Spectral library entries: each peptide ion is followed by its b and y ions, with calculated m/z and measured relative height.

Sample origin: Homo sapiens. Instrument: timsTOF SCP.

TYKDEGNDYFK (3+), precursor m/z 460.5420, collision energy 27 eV
[265.118 326] b2
[294.181 248] y2
[457.245 999] y3
[508.240 184] b4
[558.254 608] y9²⁺
[572.271 350] y4
[637.283 82] b5
[639.786 520] y10²⁺
[686.314 418] y5
[694.304 122] b6
[743.336 245] y6
[872.378 330] y7
[923.374 133] b8
[987.405 360] y8
[1115.500 431] y9

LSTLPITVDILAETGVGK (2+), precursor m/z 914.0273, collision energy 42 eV
[302.171 735] b3
[415.255 999] b4
[461.272 942] y5
[512.308 659] b5
[590.314 792] y6
[625.392 509] b6
[661.352 434] y7
[726.440 434] b7
[774.436 613] y8
[1002.547 462] y10
[1053.619 650] b10
[1202.663 236] y12
[1237.740 500] b12
[1412.800 565] y14

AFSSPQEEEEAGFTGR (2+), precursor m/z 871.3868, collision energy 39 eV
[306.145 953] b3
[393.177 953] b4
[480.257 930] y4
[537.278 609] y5
[737.358 471] y7
[747.331 700] b7
[866.400 999] y8
[1005.416 562] b9

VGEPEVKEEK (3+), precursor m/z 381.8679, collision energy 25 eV
[405.198 735] y3
[429.732 705] y7²⁺
[533.293 999] y4
[632.361 754] y5
[761.404 950] y6
[858.457 793] y7

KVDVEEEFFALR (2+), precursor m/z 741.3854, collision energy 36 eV
[288.203 448] y2
[343.198 999] b3
[442.266 477] b4
[506.309 425] y4
[571.309 672] b5
[653.377 350] y5
[700.351 471] b6
[782.420 281] y6
[829.394 293] b7
[911.462 287] y7
[1040.505 253] y8
[1139.573 212] y9
[1254.600 459] y10

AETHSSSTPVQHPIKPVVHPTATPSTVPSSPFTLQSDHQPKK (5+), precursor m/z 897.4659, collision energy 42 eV
[319.193 370] y5²⁺
[372.261 629] y3
[439.194 603] b4
[499.233 149] b10²⁺
[500.319 350] y4
[526.226 584] b5
[591.317 539] y10²⁺
[631.792 714] b12²⁺
[680.318 279] b13²⁺
[700.290 428] b7
[713.378 908] y12²⁺
[752.405 460] y6
[800.410 337] y14²⁺
[801.337 454] b8
[839.437 376] y7
[848.936 668] y15²⁺
[898.471 668] y16²⁺
[898.968 779] b17²⁺
[967.496 480] y8
[992.510 999] y18²⁺
[1041.037 195] y19²⁺
[1127.079 84] y21²⁺
[1177.603 571] y22²⁺

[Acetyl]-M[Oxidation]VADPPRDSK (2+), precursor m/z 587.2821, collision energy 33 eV
[234.145 357] y2
[289.122 508] b2
[360.159 378] b3
[475.186 336] b4
[505.273 371] y4
[572.238 340] b5
[602.326 426] y5
[669.291 251] b6
[699.378 999] y6
[814.405 398] y7
[825.392 381] b7
[885.442 264] y8
[940.419 124] b8
[984.511 155] y9

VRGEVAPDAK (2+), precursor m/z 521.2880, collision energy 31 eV
[218.150 389] y2
[430.230 919] y4
[442.241 812] b4
[501.267 373] y5
[541.309 444] b5
[600.335 500] y6
[612.346 999] b6
[786.399 409] y8
[824.426 833] b8
[895.463 55] b9

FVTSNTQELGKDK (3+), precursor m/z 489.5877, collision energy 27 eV
[447.256 631] y4
[459.748 575] y8²⁺
[516.770 793] y9²⁺
[549.267 899] b5
[560.286 737] y10²⁺
[560.340 337] y5
[603.312 406] b11²⁺
[610.810 999] y11²⁺
[660.344 269] y12²⁺
[689.383 506] y6
[817.441 356] y7
[918.489 456] y8